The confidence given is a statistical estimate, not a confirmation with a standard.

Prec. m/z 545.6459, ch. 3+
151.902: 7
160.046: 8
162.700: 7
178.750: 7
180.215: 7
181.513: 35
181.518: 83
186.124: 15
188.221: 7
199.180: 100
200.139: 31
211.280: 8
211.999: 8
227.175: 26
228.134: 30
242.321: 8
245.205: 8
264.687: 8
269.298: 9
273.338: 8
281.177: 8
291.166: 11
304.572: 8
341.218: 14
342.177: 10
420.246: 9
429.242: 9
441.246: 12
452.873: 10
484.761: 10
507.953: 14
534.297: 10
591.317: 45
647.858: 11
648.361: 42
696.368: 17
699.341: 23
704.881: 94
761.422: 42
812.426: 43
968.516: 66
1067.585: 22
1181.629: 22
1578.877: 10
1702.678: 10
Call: ILNINVGVLGHVDSGK
Certainty: high, 99%
Not ruled out: none in contention
Mods: none | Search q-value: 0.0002
Peak labels: 199.18 -> a2, 704.88 -> y14++, 968.52 -> y10, 591.32 -> y12++, 812.43 -> y8, 761.42 -> y15++, 200.14 -> internal-LN-CO, 228.13 -> internal-LN, 227.18 -> b2, 699.34 -> y7, 1181.63 -> y12, 1067.59 -> y11, 696.37 -> y14-NH3++, 186.12 -> y2-H2O, 341.22 -> b3, 507.95 -> y15+++, 441.25 -> internal-NINV, 291.17 -> y3, 647.86 -> y13++, 534.30 -> y11++, 342.18 -> internal-NIN, 484.76 -> y10++

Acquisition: Taxon: Chlamydomonas reinhardtii. Sample conditions: strain: CC-4422 (dhc1b-3, mt+); genotype: dhc1b-3 temperature-sensitive dynein-2 heavy chain mutant; material: cilia; treatment: 34 °C for 10 hours, in situ DSSO cross-linking; medium: Tris-acetate-phosphate (TAP); extract: DSSO cross-linked peptides, size exclusion chromatography fraction; fraction: SEC C4. Enzyme: trypsin. The measurements were made on Orbitrap Eclipse.